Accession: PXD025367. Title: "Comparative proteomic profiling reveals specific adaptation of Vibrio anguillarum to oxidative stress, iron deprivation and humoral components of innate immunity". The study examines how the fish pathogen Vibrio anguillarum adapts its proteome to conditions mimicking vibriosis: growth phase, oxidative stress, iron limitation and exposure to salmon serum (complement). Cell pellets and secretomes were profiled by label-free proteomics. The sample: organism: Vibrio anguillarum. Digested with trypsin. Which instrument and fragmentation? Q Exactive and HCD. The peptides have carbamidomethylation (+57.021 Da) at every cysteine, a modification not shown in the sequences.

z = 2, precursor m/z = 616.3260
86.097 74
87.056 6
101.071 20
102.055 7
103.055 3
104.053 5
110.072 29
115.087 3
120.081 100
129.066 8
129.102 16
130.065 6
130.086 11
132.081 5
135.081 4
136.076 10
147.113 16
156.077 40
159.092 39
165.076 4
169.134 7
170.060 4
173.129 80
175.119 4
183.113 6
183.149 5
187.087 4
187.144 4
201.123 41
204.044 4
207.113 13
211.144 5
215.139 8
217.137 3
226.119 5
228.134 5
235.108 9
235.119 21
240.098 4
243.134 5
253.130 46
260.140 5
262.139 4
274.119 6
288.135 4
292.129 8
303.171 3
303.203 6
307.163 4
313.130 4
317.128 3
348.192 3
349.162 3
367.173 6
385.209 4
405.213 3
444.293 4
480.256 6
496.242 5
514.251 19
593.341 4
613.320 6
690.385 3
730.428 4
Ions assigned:
86.097  immonium L/I
87.056  immonium N
110.072  immonium H
120.081  immonium F
156.077  y1
173.129  a2
183.113  b2-18
201.123  b2
207.113  int FS-28
228.134  int LN
235.108  int FS
235.119  y2-18
253.130  y2
274.119  int FSG-18
292.129  int FSG
348.192  b3
349.162  y3-18
367.173  y3
405.213  int LFSG
480.256  y4
593.341  y5
Suggested sequence: SLFSGFLLNPH (prob. 0.99)
Molecular formula: C59H86N14O15 | Theoretical neutral mass: 1230.6397 Da | Mass error: -1.8 ppm | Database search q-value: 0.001 | Observed mass: 1230.637 Da | Peptide ends: one end was not made by the enzyme | Order not fixed by the main ion series: S1-L2, S4-F6